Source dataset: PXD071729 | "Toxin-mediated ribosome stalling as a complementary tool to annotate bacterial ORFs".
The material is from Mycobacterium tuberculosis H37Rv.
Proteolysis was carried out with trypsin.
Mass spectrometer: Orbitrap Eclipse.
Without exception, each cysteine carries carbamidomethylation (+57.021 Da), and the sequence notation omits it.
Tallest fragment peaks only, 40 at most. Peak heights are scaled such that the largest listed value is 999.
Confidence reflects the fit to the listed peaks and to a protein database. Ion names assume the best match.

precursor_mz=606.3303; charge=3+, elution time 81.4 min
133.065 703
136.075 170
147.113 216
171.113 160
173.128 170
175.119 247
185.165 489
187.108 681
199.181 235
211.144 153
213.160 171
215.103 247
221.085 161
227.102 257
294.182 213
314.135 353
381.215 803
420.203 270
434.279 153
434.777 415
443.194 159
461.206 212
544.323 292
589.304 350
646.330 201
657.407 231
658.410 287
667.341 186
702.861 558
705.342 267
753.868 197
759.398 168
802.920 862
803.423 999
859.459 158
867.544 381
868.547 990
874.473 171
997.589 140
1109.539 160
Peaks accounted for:
- 803.423: y15++ isotope
- 802.920: y15++
- 702.861: y13++
- 185.165: a2+
- 147.113: y1+
- 667.341: y12++
- 213.160: b2+
- 759.398: y14++
- 859.459: y16++
Candidate: VLSLAQDTADRLTNTAK 0.90
Elemental formula: C76H133N23O28; Precursor mass error: +0.0 ppm; Backbone bonds with an ion: 6 of 16; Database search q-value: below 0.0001; Source protein: Cell wall synthesis protein Wag31 (wag31, P9WMU1); Species: Mycobacterium tuberculosis; Stretches of unproven order: Q6-A16